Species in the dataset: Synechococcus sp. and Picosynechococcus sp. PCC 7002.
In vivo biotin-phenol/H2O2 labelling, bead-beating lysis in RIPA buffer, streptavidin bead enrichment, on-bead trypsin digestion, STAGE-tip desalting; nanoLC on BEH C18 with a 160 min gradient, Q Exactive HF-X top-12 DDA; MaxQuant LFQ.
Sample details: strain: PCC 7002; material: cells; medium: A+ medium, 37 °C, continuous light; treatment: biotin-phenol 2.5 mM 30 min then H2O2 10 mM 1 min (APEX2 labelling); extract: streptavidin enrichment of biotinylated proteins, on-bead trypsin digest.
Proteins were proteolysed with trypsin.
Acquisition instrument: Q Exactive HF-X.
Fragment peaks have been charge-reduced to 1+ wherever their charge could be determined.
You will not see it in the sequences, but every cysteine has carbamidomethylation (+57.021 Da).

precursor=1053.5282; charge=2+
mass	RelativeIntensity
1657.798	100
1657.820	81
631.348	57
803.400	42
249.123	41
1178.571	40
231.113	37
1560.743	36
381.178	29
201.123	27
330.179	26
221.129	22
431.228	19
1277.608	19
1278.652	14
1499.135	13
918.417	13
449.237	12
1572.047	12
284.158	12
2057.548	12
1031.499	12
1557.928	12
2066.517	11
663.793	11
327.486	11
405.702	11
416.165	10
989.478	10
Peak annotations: 1657.820 (y15) | 631.348 (y5) | 803.400 (y7) | 249.123 (b2) | 1178.571 (y10) | 231.113 (b2-H2O) | 1560.743 (y14) | 381.178 (int(PPAD)) | 201.123 (int(TV)) | 330.179 (b3-H2O) | 221.129 (a2) | 431.228 (b4-H2O) | 918.417 (y8) | 449.237 (b4) | 1031.499 (y9)
Peptide: FTVTPPADVFIDGDQRLNT - 90%
Chemical formula: C94H144N24O31
Calculated mass: 2105.0429 Da
Source protein: Photosystem II extrinsic protein U (psbU, P74765)
Protein positions: 117-135
Neutral mass: 2105.042 Da
Termini: one end was not made by the enzyme
Order taken from the database: F1-T2, V3-T4, P6-V9, G13-D14, Q15-T19